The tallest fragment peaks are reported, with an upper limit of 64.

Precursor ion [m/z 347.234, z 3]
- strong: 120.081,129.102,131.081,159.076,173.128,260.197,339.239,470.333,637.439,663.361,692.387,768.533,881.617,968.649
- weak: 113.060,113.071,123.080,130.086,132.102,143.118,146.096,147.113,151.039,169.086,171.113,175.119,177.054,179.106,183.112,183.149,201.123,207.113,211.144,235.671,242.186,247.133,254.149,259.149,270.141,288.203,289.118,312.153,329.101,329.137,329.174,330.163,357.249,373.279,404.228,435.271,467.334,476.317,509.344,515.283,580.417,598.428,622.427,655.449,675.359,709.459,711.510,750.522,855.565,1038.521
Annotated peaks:
132.102  y1
260.197  y2
373.279  y3
470.333  y4
235.671  y4(2+)
598.428  y5
711.510  y6
768.533  y7
881.617  y8
968.649  y9
159.076  b2
242.186  y2-H2O
476.317  y9-NH3(2+)
254.149  b3-H2O
131.081  a2
339.239  int(LKP)
467.334  int(KPLK)
Suggested sequence: ASLGLKPLKL [firm]
Formula: C49H90N12O12 | Monoisotopic mass: 1038.6801 Da | Share of listed intensity explained: 37% | Bonds covered: 9 of 9

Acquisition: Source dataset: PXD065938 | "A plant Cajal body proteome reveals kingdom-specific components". Sample from Nicotiana benthamiana. Recorded for this sample: material: leaf nuclear fractions and isolated Cajal bodies; extract: fluorescence-activated sorted nuclei and particles, crosslink reversed; method: label-free, Orbitrap Exploris 480, top20 HCD; pooled peak list. Digestion of the proteins employed trypsin. Where isotope peaks gave a fragment's charge, it was converted to its singly charged m/z.